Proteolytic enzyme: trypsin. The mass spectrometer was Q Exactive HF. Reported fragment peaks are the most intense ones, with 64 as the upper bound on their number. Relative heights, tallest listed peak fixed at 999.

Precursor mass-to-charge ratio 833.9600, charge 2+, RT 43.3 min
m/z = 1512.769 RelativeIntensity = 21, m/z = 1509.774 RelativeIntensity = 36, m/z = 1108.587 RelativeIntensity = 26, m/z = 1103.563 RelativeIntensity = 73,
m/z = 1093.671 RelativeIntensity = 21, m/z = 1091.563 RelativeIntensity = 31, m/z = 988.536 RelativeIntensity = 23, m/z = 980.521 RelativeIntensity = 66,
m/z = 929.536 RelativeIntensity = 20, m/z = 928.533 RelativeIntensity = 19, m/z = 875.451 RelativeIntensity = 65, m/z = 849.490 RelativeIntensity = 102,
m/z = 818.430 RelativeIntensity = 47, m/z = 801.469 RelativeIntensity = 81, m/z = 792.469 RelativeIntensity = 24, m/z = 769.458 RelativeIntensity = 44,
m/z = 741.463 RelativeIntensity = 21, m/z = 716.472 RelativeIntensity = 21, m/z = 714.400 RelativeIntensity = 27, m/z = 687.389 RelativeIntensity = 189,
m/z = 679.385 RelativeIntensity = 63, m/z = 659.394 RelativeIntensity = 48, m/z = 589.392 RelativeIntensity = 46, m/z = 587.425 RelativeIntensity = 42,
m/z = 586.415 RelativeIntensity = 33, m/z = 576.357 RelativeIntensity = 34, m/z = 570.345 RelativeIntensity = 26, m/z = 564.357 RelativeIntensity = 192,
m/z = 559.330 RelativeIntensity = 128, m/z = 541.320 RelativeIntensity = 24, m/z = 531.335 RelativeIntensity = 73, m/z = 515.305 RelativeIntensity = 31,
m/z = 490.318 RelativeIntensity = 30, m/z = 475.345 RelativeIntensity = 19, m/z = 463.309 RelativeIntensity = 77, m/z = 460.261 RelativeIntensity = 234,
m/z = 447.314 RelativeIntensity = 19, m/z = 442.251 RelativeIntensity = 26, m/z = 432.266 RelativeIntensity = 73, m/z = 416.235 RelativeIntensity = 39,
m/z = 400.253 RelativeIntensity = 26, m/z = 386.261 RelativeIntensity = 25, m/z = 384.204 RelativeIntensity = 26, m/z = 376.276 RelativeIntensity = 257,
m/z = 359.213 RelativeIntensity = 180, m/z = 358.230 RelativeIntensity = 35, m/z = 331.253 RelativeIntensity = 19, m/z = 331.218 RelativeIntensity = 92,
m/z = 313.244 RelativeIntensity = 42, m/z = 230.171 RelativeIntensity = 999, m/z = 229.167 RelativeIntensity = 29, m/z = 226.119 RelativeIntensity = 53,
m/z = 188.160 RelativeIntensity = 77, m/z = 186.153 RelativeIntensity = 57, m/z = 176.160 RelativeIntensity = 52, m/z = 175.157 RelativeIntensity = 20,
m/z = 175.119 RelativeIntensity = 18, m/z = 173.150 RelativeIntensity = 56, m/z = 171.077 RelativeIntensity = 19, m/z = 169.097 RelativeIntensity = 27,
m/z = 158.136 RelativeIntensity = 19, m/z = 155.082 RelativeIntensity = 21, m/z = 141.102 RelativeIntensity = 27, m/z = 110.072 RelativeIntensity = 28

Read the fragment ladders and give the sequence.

Precursor m/z = 833.9600, charge = 2+, neutral mass = 1665.905 Da.

Series: y; read from: C-terminus; start: water plus a proton (19.018):
y1 376.276: +357.258 = K(+229.16)
y2 463.309: +87.033 = S
y3 564.357: +101.048 = T
y4 679.385: +115.028 = D
y5 792.469: +113.084 = L/I
y6 849.490: +57.021 = G
y7 980.521: +131.031 = M
y8 1108.587: +128.066 = Q
From the last y ion up to MH+: 558.33 = a stretch of undetermined residues

With a proton (1.007) as the starting point, the b ladder from the N-terminus reads:
b1 359.213: +358.206 = E with the terminal +229.16
b2 460.261: +101.048 = T
b3 559.330: +99.069 = V
b4 687.389: +128.059 = Q
b5 818.430: +131.041 = M
b6 875.451: +57.021 = G
b7 988.536: +113.085 = L/I
b8 1103.563: +115.027 = D
(MH+ - H2O) less the final b ion: 545.34 = a stretch of undetermined residues

The matched peptide is (+229.16)-ETVQMGLDTSK(+229.16), calculated mass 1665.901 Da. These steps cannot tell L from I.

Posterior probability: 99%
Marked peaks: 376.276 (y1), 463.309 (y2), 564.357 (y3), 679.385 (y4), 792.469 (y5), 849.490 (y6), 980.521 (y7), 1108.587 (y8), 359.213 (b1), 460.261 (b2), 559.330 (b3), 687.389 (b4), 818.430 (b5), 875.451 (b6), 988.536 (b7), 1103.563 (b8), 1091.563 (y8-NH3), 442.251 (b2-H2O), 541.320 (b3-H2O), 331.218 (a1), 432.266 (a2), 531.335 (a3), 659.394 (a4), 230.171 (whole tag)